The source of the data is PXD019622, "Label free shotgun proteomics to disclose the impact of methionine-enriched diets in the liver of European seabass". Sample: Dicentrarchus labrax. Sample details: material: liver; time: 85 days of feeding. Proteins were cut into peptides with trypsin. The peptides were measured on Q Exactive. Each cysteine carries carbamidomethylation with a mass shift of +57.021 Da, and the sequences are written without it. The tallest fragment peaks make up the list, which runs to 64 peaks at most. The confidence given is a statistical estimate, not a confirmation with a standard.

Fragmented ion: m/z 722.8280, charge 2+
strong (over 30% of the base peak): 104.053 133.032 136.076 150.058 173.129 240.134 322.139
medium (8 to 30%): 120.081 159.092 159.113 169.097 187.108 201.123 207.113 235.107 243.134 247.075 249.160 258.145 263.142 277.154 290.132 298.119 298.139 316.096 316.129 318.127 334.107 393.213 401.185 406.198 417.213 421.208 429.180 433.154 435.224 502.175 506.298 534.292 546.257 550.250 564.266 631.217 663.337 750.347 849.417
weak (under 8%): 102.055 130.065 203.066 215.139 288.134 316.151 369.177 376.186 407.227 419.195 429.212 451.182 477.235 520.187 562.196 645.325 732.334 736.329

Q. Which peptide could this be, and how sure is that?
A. VSAYIEWMDSIM
Est. probability: 0.99

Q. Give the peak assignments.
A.
m/z 150.058: y1 +M
m/z 263.142: y2 +I
m/z 187.108: b2 +VS
m/z 258.145: b3 +A
m/z 421.208: b4 +Y
m/z 534.292: b5 +I
m/z 663.337: b6 +E
m/z 849.417: b7 +W
m/z 169.097: b2-18
m/z 240.134: b3-18
m/z 645.325: b6-18
m/z 159.113: a2
m/z 393.213: a4
m/z 506.298: a5
m/z 173.129: int SI-28
m/z 201.123: int SI
m/z 203.066: int DS
m/z 207.113: int AY-28
m/z 215.139: int IE-28
m/z 235.107: int AY
m/z 243.134: int IE
m/z 247.075: int MD
m/z 249.160: int YI-28
m/z 277.154: int YI
m/z 288.134: int EW-28
m/z 290.132: int WM-28
m/z 298.119: int EW-18
m/z 298.139: int DSI-18
m/z 316.096: int MDS-18
m/z 316.129: int EW
m/z 316.151: int DSI
m/z 318.127: int WM
m/z 322.139: int SAY
m/z 334.107: int MDS
m/z 406.198: int YIE
m/z 429.212: int IEW
m/z 433.154: int WMD
m/z 435.224: int SAYI
m/z 477.235: int AYIE
m/z 520.187: int WMDS
m/z 562.196: int EWMD
m/z 102.055: E immonium
m/z 104.053: M immonium
m/z 136.076: Y immonium
m/z 159.092: W immonium

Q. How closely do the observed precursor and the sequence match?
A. Error in ppm: 0.0 (calculated m/z 722.8280).

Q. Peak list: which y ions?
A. y1 and y2.

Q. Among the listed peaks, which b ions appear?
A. b2, b3, b4, b5, b6 and b7.

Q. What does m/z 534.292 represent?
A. At m/z 534.292 the ion is b5, which denotes the first 5 residues (VSAYI), charge 1+.